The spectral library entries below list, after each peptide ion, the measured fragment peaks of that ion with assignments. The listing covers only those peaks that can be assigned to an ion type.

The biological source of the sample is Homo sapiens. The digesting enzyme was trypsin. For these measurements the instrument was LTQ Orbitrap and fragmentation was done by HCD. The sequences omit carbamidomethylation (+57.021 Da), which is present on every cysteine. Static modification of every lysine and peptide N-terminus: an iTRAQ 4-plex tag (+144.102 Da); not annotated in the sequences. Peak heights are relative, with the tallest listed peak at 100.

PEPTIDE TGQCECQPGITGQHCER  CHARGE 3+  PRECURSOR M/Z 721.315
110.071 | 20 = imm(H)
133.043 | 15 = imm(C(cam))
145.108 | 13 = intact tag
175.119 | 25 = y1
303.179 | 14 = b2
403.245 | 26 = a3
431.239 | 100 = b3
444.194 | 20 = y7 2+
464.192 | 51 = y3
563.273 | 11 = a4
574.243 | 10 = b4-NH3
577.773 | 26 = y10 2+
591.268 | 27 = b4
601.251 | 43 = y4
786.331 | 34 = y6
887.376 | 22 = y7
Estimated confidence: 99%

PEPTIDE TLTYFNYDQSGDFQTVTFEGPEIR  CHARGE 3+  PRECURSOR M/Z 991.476
120.081 | 100 = imm(F)
127.086 | 6 = int(GP-CO)
136.076 | 23 = imm(Y)
145.108 | 10 = intact tag
155.081 | 9 = int(GP)
175.119 | 18 = y1
218.162 | 5 = a1
227.103 | 13 = int(PE)
246.157 | 10 = b1
271.175 | 6 = y2-NH3
276.133 | 5 = int(FQ)
288.203 | 27 = y2
359.240 | 6 = b2
442.279 | 59 = b3-H2O
460.289 | 12 = b3
514.298 | 22 = y4
554.293 | 7 = y5-NH3
571.319 | 81 = y5
595.354 | 7 = a4
605.343 | 17 = b4-H2O
623.352 | 11 = b4
682.354 | 5 = y6-H2O
700.362 | 29 = y6
742.428 | 7 = a5
770.421 | 15 = b5
847.430 | 11 = y7
884.458 | 8 = b6
948.477 | 10 = y8
Estimated confidence: 99%